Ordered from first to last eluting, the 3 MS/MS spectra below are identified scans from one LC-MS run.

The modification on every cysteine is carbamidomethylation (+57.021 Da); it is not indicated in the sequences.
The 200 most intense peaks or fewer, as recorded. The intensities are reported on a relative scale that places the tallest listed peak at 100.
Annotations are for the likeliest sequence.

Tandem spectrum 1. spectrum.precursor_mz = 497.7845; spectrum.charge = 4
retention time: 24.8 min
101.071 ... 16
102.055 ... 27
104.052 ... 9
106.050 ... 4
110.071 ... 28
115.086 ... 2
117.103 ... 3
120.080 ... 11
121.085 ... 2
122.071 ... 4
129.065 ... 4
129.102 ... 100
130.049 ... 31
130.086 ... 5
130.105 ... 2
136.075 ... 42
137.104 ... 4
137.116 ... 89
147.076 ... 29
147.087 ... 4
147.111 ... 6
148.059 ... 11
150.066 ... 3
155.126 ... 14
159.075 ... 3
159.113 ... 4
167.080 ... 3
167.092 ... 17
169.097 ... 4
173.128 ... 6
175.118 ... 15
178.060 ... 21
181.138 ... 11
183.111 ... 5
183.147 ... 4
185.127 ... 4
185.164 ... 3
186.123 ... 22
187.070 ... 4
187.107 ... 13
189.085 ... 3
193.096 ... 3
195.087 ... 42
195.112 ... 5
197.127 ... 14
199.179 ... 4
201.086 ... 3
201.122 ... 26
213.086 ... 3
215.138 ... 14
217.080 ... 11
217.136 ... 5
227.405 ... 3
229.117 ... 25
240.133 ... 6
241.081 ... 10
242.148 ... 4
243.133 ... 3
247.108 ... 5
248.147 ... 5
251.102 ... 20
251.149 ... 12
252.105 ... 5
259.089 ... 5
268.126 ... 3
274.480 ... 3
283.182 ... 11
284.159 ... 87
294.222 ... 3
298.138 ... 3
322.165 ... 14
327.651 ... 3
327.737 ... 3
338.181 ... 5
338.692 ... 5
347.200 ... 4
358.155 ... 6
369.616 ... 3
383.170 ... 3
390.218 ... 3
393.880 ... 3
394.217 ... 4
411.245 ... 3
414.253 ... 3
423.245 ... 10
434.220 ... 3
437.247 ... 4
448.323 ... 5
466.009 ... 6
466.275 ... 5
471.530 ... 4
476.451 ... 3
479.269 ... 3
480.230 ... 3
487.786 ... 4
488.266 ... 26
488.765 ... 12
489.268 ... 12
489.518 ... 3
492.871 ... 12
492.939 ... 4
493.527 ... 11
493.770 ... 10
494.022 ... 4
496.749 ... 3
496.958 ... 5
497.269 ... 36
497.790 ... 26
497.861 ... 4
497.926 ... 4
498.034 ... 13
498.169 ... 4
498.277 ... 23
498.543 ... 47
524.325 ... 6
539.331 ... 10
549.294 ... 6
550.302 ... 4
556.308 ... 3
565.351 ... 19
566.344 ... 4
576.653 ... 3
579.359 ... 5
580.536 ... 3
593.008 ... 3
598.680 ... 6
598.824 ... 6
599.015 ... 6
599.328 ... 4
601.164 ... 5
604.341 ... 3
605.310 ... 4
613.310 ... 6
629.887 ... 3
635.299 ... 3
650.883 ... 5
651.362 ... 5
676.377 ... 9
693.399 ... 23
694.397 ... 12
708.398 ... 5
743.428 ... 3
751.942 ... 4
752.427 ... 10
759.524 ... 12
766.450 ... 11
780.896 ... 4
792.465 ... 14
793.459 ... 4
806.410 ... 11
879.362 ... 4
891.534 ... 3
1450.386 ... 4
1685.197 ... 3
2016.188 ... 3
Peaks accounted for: y(1)-18 = 129.102, Y immonium = 136.075, b(2) = 195.087, H immonium = 110.071, y(5) = 693.399, y(4) = 565.351, a(2) = 167.092, Q immonium = 101.071, y(6) = 792.465, y(5)+i = 694.397, y(4)(2+) = 283.182, prec-17(4+) = 493.527, y(5)-17 = 676.377, y(15)(3+) = 598.680, b(10)(2+) = 549.294, b(11)(2+) = 598.824, b(3) = 358.155, y(15)(3+)+i = 599.015, y(1) = 147.111, y(5)-17(2+) = 338.692, y(3) = 466.275, y(1)-17 = 130.086, y(11)-17(2+) = 650.883, y(13)(2+) = 751.942, b(11)(2+)+i = 599.328, y(5)(2+) = 347.200, y(7) = 891.534, y(13)-17(2+) = 743.428, b(6)-17(2+) = 327.651, y(1)-18+i = 130.105
Ranked matches:
#1 GHYKGQQIGKVVQVYRK, 99%

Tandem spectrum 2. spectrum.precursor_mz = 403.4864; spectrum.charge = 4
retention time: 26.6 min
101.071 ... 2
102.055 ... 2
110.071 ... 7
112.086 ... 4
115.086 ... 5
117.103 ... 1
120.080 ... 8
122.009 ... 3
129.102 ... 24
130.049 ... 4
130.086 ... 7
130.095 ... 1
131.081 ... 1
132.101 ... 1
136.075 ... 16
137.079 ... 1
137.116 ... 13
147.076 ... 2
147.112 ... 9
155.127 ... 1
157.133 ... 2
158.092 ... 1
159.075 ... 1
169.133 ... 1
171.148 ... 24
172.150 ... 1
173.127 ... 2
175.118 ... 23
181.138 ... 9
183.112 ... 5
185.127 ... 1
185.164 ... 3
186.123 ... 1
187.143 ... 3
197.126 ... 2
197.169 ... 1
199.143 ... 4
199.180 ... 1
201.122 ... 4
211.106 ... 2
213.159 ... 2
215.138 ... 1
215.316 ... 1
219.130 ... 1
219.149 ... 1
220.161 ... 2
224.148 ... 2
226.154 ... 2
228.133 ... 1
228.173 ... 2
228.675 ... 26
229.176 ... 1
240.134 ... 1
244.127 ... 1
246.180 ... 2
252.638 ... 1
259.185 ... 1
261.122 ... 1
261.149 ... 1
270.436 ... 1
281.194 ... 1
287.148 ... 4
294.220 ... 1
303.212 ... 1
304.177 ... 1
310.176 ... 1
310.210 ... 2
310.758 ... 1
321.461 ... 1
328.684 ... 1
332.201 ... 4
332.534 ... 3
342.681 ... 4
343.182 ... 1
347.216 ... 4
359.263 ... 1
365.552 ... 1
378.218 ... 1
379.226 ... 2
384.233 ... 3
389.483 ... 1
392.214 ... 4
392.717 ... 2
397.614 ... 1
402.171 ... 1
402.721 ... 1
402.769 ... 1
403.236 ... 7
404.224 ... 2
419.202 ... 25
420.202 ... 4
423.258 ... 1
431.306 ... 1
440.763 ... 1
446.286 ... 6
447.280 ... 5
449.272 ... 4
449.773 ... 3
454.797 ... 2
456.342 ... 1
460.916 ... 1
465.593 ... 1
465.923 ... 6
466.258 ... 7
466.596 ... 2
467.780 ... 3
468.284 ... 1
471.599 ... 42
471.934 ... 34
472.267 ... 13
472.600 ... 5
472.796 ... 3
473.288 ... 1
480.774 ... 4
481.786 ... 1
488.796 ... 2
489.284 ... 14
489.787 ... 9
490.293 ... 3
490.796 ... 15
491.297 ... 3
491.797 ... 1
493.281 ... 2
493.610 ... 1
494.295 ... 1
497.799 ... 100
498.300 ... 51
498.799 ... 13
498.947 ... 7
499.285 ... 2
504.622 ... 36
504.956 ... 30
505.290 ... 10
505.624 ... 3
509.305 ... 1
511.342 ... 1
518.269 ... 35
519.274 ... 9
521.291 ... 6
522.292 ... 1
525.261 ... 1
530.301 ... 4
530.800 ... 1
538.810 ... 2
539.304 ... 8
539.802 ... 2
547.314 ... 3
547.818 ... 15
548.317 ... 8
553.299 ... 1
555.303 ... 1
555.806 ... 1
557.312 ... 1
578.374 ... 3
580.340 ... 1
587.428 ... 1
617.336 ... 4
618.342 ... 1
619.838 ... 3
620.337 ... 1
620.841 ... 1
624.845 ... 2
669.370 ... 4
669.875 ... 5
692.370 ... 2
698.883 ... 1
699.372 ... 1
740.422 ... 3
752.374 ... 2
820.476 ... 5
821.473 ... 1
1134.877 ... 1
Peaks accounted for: y(7)(2+) = 497.799, y(7)(2+)+i = 498.300, y(10)(3+) = 471.599, y(11)(3+) = 504.622, int VFRD = 518.269, y(10)(3+)+i = 471.934, y(11)(3+)+i = 504.956, int FRD = 419.202, a(2) = 171.148, y(1) = 175.118, Y immonium = 136.075, y(7)-17(2+) = 489.284, y(7)(2+)+2i = 498.799, y(10)(3+)+2i = 472.267, y(11)(3+)+2i = 505.290, y(7)-17(2+)+i = 489.787, int VFRD+i = 519.274, F immonium = 120.080, int PYRFKK = 820.476, y(10)(3+)+3i = 472.600, y(6)(2+) = 449.272, y(7)(3+) = 332.201, int FRD+i = 420.202, b(5) = 617.336, b(2) = 199.143, R-17 immonium = 112.086, y(7)(3+)+i = 332.534, y(4) = 578.374, y(11)(3+)+3i = 505.624, y(6)(2+)+i = 449.773, y(9)-17(2+) = 624.845, y(6)-17(2+) = 440.763, int PYRFKK+i = 821.473, a(2)+i = 172.150, y(3) = 431.306, y(2) = 303.212, b(5)+i = 618.342, y(1)-17 = 158.092, int FR = 304.177, Y immonium+i = 137.079, int PY = 261.122
Ranked matches:
#1 VVFRDPYRFKKR, 99%

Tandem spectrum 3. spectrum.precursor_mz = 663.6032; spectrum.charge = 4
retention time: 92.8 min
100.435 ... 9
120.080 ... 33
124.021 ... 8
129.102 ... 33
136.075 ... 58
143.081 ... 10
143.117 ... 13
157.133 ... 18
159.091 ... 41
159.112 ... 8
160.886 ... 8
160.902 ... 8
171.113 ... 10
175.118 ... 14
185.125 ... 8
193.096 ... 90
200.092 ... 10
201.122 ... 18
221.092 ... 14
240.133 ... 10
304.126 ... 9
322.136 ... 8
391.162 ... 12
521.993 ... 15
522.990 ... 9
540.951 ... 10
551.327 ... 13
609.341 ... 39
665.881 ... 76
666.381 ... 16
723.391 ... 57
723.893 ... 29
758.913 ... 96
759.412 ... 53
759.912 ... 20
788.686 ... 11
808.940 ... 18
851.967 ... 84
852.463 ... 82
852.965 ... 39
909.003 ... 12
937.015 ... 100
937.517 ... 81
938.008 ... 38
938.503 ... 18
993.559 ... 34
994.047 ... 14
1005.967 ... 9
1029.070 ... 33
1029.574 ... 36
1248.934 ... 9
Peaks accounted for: y(17)(2+) = 937.015, y(13)(2+) = 758.913, a(2) = 193.096, y(15)(2+) = 851.967, y(15)(2+)+i = 852.463, y(17)(2+)+i = 937.517, y(11)(2+) = 665.881, Y immonium = 136.075, y(12)(2+) = 723.391, y(13)(2+)+i = 759.412, W immonium = 159.091, y(10)(2+) = 609.341, y(15)(2+)+2i = 852.965, y(19)(2+)+i = 1029.574, y(18)(2+) = 993.559, y(19)(2+) = 1029.070, y(12)(2+)+i = 723.893, y(13)(2+)+2i = 759.912, int LS = 201.122, y(11)(2+)+i = 666.381, b(2) = 221.092, y(1) = 175.118, int IG-28 = 143.117, b(4)-18 = 391.162, int IG = 171.113, b(3)-18 = 304.126, b(3) = 322.136
Ranked matches:
#1 GYTSWAIGLSVADLAESIMKNLRR, 90%

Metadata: The sample was sourced from Homo sapiens. SILAC-labelled cell lysates mixed, limited proteolysis with proteinase K followed by trypsin (double digestion) or trypsin only (single digestion); bottom-up LC-MS/MS on a Q Exactive, three technical injections per biological replicate. The sample: material: cell lysate; method: SILAC, Q Exactive; silac pair: MCF-10A vs MCF-7. The digestion used trypsin. Fragmentation technique: HCD.